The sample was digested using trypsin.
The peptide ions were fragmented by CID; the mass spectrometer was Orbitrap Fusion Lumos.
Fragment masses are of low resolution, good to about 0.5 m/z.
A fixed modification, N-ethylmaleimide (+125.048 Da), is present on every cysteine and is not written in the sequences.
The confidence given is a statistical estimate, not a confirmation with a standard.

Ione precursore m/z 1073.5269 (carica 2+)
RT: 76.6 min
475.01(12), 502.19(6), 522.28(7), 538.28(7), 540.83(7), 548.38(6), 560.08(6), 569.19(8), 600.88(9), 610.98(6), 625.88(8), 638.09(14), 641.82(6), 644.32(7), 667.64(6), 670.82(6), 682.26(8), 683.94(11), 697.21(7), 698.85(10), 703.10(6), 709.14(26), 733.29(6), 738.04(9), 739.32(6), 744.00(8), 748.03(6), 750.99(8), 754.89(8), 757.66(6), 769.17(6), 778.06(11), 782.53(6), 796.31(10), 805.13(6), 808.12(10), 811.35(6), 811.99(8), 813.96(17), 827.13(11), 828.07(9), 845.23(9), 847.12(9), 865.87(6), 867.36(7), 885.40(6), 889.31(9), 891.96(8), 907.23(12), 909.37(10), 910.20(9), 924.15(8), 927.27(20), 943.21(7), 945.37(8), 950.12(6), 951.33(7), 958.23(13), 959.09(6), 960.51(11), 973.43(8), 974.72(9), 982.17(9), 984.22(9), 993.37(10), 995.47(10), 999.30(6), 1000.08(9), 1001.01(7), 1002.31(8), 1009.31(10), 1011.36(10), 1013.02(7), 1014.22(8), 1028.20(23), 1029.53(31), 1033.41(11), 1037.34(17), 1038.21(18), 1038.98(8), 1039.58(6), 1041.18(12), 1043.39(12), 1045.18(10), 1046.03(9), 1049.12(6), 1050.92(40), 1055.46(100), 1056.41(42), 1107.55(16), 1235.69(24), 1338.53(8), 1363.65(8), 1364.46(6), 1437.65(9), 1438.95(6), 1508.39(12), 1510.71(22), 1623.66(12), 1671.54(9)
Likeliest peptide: YGSSQIM(+15.99)QGAAEVVAYGTAVK - firm, 99%
PTMs: oxidation on M7
Chemical formula: C93H148N24O32S
Explained intensity: 20%
Order not fixed by the main ion series: Y1-Q5, G9-A10, A11-E12, G17-K21
What each peak is: y5 (475.01), y6 (638.09), y7 (709.14), y8 (808.12), y9 (907.23), y11 (1107.55), y13 (1235.69), y14 (1363.65), y14^2+ (682.26), y15 (1510.71), y16 (1623.66), b13 (1338.53), b15 (1508.39), b16 (1671.54), y9-H2O (889.31), b9-H2O (950.12), b9-NH3 (951.33), y14 isotope (1364.46)